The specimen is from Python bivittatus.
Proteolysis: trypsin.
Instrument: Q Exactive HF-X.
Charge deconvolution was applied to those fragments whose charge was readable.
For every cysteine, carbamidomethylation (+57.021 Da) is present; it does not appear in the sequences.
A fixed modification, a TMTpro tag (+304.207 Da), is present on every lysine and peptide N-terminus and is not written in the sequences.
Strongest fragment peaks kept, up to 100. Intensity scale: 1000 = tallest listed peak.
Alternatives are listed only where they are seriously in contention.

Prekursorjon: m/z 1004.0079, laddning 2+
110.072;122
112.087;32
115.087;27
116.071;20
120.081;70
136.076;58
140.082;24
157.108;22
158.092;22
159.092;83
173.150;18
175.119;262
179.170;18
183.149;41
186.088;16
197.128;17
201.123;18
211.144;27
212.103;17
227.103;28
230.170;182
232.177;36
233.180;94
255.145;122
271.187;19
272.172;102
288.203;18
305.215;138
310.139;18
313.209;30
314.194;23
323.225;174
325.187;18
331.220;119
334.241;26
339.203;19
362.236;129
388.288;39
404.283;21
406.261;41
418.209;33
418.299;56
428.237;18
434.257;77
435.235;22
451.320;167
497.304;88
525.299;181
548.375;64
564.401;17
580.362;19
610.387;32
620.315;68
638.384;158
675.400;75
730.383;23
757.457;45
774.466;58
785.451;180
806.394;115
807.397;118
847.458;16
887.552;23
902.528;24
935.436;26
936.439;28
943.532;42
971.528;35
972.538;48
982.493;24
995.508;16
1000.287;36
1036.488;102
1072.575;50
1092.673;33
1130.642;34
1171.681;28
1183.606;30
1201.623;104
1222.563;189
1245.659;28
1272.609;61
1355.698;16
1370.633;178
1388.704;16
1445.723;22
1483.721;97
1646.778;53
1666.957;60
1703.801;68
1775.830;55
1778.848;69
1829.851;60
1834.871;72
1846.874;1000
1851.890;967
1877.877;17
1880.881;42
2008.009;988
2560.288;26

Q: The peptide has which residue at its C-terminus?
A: R, arginine.

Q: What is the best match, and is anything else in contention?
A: GYLFWTEWGQYPR [secure, 99%]

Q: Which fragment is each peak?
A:
y1 175.119
y2 272.172
y3 435.235
y5 620.315
y6 806.394
y7 935.436
y8 1036.488
y9 1222.563
b1 362.236
b2 525.299
b3 638.384
b4 785.451
b5 971.528
b6 1072.575
b7 1201.623
y1-H2O 157.108
y1-NH3 158.092
y2-NH3 255.145
y3-NH3 418.209
b7-H2O 1183.606
a1 334.241
a2 497.304
a3 610.387
a4 757.457
a5 943.532
imm(R-NH3) 112.087
imm(F) 120.081
imm(Y) 136.076
imm(W) 159.092
cleaved tag 305.215
y6 iso1 807.397
y7 iso1 936.439

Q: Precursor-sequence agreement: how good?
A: The computed m/z is 1004.0078; the error is therefore +0.1 ppm.

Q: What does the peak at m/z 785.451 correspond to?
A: Peak m/z 785.451 -> b4: the first 4 residues (GYLF), charge 1+.

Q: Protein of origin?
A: Prolow-density lipoprotein receptor-related protein 1 (LRP1, A0A9F2R5H0), residues 1474 to 1486.